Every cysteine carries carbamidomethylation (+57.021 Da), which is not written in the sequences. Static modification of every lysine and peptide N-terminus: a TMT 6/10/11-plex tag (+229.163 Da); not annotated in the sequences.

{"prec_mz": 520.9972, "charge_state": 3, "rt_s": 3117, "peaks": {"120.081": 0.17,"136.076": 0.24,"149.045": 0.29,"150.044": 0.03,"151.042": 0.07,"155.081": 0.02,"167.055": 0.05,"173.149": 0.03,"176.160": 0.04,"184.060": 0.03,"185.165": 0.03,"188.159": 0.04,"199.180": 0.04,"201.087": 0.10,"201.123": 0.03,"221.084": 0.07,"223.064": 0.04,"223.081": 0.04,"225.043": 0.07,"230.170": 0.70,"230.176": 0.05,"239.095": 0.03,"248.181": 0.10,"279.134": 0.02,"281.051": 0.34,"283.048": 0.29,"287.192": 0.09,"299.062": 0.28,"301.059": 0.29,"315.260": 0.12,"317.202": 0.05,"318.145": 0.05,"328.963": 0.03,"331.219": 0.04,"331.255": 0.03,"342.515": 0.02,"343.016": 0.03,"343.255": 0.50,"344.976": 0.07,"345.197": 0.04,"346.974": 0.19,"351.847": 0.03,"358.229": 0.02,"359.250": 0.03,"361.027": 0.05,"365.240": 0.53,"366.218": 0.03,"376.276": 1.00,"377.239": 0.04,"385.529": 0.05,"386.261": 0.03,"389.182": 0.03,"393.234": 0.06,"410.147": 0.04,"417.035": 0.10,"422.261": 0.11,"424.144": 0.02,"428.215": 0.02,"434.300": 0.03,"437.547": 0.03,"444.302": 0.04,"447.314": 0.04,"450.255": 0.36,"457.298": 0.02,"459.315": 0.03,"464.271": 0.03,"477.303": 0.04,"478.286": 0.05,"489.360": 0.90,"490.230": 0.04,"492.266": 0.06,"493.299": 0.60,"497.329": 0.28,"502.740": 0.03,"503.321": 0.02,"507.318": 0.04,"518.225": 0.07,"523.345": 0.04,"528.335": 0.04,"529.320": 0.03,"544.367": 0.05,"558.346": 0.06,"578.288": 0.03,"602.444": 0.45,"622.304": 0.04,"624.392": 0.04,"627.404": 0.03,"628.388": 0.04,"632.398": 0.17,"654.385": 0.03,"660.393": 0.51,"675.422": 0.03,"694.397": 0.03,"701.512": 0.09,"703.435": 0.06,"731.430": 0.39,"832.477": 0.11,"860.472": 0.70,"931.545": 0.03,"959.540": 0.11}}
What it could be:
#1 LPGYAEVLLK, 99%
Modifications: only the fixed ones
Monoisotopic mass: 1559.9693 Da
Matched intensity: 52%
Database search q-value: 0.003
Taxon: Rattus norvegicus
Order not shown by the fragments: P2-G3
Annotated peaks:
376.276 → y1
489.360 → y2
602.444 → y3
701.512 → y4
343.255 → b1
497.329 → b3
660.393 → b4
731.430 → b5
860.472 → b6
959.540 → b7
359.250 → y1-NH3
315.260 → a1
632.398 → a4
703.435 → a5
832.477 → a6
931.545 → a7
155.081 → int PG
201.087 → int AE
318.145 → int PGY
389.182 → int PGYA
518.225 → int PGYAE
136.076 → immonium Y
230.170 → tag ion

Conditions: Biological source: Rattus norvegicus. Sample details: material: whole brain. Peptides were produced with trypsin as the protease. Instrument = Orbitrap Fusion; fragmentation = HCD.